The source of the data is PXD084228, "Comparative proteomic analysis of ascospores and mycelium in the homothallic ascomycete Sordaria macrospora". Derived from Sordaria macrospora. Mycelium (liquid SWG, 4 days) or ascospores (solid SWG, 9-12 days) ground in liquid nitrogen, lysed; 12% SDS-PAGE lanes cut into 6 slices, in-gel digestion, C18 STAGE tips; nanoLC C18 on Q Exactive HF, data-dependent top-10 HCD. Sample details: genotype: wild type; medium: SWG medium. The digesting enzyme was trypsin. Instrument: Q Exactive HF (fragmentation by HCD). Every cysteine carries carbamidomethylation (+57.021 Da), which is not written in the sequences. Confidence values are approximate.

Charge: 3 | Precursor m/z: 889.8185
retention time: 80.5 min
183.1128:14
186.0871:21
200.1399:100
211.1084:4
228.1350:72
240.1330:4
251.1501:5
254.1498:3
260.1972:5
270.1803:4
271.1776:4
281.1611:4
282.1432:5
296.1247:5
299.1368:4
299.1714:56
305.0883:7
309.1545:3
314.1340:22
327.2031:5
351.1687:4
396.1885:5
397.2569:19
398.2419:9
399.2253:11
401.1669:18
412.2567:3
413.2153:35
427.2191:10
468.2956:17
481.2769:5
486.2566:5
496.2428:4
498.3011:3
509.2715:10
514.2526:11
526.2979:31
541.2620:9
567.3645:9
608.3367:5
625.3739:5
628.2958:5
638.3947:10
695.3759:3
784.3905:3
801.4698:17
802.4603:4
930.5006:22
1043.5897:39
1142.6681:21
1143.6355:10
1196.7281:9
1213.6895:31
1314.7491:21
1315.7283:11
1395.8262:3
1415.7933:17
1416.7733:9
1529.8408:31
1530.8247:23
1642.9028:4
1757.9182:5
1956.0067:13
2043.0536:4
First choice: NIANIVSPTDINTTAVIEYAVAHLK, 0.99
Modifications: none | Formula: C119H195N31O38 | Calculated monoisotopic mass: 2666.4279 Da | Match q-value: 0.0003 | Taxon: Sordaria macrospora
Ion assignments: y2 (260.1972) | y3 (397.2569) | y4 (468.2956) | y5 (567.3645) | y6 (638.3947) | y7 (801.4698) | y8 (930.5006) | y9 (1043.5897) | y10 (1142.6681) | y11 (1213.6895) | y12 (1314.7491) | y13 (1415.7933) | y14 (1529.8408) | y15 (1642.9028) | y16 (1757.9182) | y18 (1956.0067) | y19 (2043.0536) | b2 (228.1350) | b3 (299.1714) | b4 (413.2153) | b5 (526.2979) | b6 (625.3739) | b2-NH3 (211.1084) | b3-H2O (281.1611) | b3-NH3 (282.1432) | b4-NH3 (396.1885) | b5-NH3 (509.2715) | b6-NH3 (608.3367) | b7-NH3 (695.3759) | a2 (200.1399) | a3 (271.1776) | a5 (498.3011) | int(AN) (186.0871) | int(HL) (251.1501) | int(PTD-H2O) (296.1247) | int(PTD) (314.1340) | int(NIV) (327.2031) | int(ANIV) (398.2419) | int(SPTD) (401.1669) | int(IANI) (412.2567) | int(PTDI) (427.2191) | int(PTDIN) (541.2620)